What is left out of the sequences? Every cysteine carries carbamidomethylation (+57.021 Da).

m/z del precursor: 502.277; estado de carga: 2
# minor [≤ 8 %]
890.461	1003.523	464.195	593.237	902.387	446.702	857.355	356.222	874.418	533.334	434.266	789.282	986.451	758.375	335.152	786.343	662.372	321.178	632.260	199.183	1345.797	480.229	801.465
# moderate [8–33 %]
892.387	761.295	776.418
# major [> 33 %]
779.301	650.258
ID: LNNEVISSK
Confidence: 0.90
Calculated mass: 1002.5346 Da; Matched intensity: 9%; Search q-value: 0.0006; Protein match: Crooked neck protein 1 (AM587_10009570, W2M6S9); Residues: 17-25; Precursor neutral mass: 1002.539 Da; Stretches of unproven order: S7-K9
Explained peaks:
321.178	y3
434.266	y4
533.334	y5
662.372	y6
776.418	y7
890.461	y8
Apparently also in the isolation window: LLEGEECR [z=2] - y2 335.152, b3 356.222, y3 464.195, y4 593.237, y5 650.258, y6 779.301, y7 892.387

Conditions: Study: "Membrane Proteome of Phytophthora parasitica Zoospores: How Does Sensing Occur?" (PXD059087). Organism: Phytophthora nicotianae. Protease: trypsin. Spectra were acquired on timsTOF Pro.